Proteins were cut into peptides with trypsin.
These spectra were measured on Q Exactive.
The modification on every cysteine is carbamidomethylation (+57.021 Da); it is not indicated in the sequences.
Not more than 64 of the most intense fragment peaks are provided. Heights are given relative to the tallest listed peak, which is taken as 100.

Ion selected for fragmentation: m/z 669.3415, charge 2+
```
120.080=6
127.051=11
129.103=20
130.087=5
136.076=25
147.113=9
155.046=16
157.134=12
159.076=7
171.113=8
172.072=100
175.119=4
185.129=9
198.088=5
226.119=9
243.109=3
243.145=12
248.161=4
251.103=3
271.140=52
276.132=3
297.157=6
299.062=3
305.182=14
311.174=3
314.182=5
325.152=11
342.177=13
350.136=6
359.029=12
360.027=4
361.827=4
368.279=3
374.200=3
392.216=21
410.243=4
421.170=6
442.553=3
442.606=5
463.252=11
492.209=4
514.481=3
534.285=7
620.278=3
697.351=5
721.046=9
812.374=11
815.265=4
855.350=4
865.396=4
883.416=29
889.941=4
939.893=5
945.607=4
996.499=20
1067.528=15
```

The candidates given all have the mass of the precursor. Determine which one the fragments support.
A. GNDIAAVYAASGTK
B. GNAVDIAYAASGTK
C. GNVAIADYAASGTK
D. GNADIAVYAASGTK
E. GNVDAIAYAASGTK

C (GNVAIADYAASGTK).

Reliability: 0.99
Explained peaks: 147.113 -> y(1)+ | 248.161 -> y(2)+ | 305.182 -> y(3)+ | 392.216 -> y(4)+ | 463.252 -> y(5)+ | 534.285 -> y(6)+ | 697.351 -> y(7)+ | 812.374 -> y(8)+ | 883.416 -> y(9)+ | 996.499 -> y(10)+ | 1067.528 -> y(11)+ | 172.072 -> b(2)+ | 271.140 -> b(3)+ | 342.177 -> b(4)+ | 129.103 -> y(1)-H2O+ | 130.087 -> y(1)-NH3+ | 374.200 -> y(4)-H2O+ | 865.396 -> y(9)-H2O+ | 155.046 -> b(2)-NH3+ | 325.152 -> b(4)-NH3+ | 243.145 -> a(3)+ | 314.182 -> a(4)+ | 157.134 -> AI-CO internal | 159.076 -> AS internal | 171.113 -> VA internal | 185.129 -> AI internal | 350.136 -> ADY internal | 421.170 -> ADYA internal | 136.076 -> Y immonium